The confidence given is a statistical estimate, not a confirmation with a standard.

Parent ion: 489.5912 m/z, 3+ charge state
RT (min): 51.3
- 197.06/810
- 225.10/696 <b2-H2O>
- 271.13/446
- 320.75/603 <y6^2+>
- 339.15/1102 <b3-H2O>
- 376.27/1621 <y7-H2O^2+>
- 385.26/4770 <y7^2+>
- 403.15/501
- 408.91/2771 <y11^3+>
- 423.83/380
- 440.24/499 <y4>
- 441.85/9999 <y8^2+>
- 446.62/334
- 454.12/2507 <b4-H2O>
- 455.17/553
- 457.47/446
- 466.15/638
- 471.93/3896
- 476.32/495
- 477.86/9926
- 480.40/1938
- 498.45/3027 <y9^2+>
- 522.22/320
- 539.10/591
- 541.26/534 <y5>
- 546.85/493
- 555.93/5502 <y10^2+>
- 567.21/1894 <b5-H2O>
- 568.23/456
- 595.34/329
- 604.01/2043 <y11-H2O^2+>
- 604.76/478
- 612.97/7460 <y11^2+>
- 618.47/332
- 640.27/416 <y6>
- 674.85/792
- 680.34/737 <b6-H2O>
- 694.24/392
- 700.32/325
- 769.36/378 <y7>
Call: ELNDLIEVTGAHR
Certainty: high
Could also be: none
Modifications: none
Formula: C62H103N19O22
Cleavages seen: 8 of 12
Observed mass: 1465.752 Da
Residues the ladder does not order: E1-L2, G10-R13

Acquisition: The peptides come from proteins digested with trypsin. Peptides were fragmented with CID and the spectra were recorded on LTQ Orbitrap Velos. The fragment scans are low resolution (about ±0.5 m/z).